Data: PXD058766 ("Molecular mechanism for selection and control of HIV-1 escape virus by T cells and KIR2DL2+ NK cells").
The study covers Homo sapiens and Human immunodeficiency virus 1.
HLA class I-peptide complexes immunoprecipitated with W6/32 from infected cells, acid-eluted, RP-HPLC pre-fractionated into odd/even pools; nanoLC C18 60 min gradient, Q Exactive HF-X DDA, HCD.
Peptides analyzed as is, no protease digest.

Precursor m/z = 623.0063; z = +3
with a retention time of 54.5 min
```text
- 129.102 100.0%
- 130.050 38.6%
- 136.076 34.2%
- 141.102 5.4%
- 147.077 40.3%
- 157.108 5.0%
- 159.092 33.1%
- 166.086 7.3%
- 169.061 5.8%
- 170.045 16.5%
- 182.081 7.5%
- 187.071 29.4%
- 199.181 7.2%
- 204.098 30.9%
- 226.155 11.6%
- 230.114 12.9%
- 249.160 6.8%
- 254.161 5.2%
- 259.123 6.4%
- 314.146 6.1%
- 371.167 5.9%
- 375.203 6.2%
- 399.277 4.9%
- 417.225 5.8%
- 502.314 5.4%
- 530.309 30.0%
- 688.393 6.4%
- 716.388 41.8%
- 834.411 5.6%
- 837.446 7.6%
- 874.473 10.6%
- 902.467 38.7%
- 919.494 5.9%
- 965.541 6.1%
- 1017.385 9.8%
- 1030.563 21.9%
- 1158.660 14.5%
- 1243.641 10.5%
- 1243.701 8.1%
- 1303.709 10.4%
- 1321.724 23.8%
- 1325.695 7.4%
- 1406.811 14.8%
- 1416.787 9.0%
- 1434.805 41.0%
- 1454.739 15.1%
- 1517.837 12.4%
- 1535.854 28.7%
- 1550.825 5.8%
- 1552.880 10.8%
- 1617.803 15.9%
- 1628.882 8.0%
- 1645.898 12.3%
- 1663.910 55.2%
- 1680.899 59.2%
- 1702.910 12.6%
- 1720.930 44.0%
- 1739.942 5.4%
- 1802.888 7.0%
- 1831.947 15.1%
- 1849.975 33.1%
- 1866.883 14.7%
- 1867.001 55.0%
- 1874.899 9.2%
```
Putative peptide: RPYLWWKKYITQGQ
Chance of being right: 0.99
PTMs: none; Calculated mass: 1865.9941 Da; Precursor mass error: +1.6 ppm; Intensity explained: 63%; Cleavages seen: 12 of 13; Observed mass: 1865.997 Da; Order not shown by the fragments: R1-P2
Assignments:
  130.050 y1-NH3
  136.076 imm. Y
  147.077 y1
  159.092 imm. W
  187.071 y2-NH3
  204.098 y2
  230.114 int TQ
  254.161 b2
  314.146 y3-H2O
  417.225 b3
  502.314 a4
  530.309 b4
  688.393 a5
  716.388 b5
  837.446 y7
  874.473 a6
  902.467 b6
  965.541 y8
  1030.563 b7
  1158.660 b8
  1303.709 b9-H2O
  1321.724 b9
  1406.811 a10
  1416.787 b10-H2O
  1434.805 b10
  1517.837 b11-H2O
  1535.854 b11
  1645.898 b12-H2O
  1663.910 b12
  1702.910 b13-H2O
  1720.930 b13
  1867.001 precursor